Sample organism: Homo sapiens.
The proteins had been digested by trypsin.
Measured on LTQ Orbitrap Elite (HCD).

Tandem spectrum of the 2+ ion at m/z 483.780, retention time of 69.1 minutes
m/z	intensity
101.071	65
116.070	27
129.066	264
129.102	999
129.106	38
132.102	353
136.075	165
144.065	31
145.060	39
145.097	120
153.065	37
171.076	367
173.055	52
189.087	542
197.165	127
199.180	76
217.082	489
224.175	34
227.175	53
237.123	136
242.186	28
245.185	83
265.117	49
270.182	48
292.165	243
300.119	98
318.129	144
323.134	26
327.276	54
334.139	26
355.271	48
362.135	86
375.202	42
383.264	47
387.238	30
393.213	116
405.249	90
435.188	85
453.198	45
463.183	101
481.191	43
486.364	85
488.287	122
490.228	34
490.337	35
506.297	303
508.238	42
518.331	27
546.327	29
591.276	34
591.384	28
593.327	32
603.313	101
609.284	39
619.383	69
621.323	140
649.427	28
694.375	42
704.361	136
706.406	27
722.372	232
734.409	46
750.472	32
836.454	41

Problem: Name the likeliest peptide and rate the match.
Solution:
1. TDTYKLIL [almost certain]

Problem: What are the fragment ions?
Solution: 132.102 is y1+ | 245.185 is y2+ | 486.364 is y4+ | 649.427 is y5+ | 750.472 is y6+ | 217.082 is b2+ | 318.129 is b3+ | 481.191 is b4+ | 609.284 is b5+ | 722.372 is b6+ | 227.175 is y2-H2O+ | 300.119 is b3-H2O+ | 463.183 is b4-H2O+ | 591.276 is b5-H2O+ | 704.361 is b6-H2O+ | 189.087 is a2+ | 453.198 is a4+ | 694.375 is a6+ | 355.271 is internal-KLI | 375.202 is internal-TYK-H2O | 393.213 is internal-TYK | 405.249 is internal-YKL | 506.297 is internal-TYKL | 508.238 is internal-DTYK | 518.331 is internal-YKLI | 136.075 is imm. Y

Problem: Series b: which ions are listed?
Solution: b2, b3, b4, b5 and b6.

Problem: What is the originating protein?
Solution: Immunoglobulin G-binding protein G (spg, P06654, Streptococcus sp.), residues 226 to 233.

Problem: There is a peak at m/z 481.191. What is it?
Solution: m/z 481.191 is assigned as b4+, that is, the first 4 residues (TDTY), charge 1+.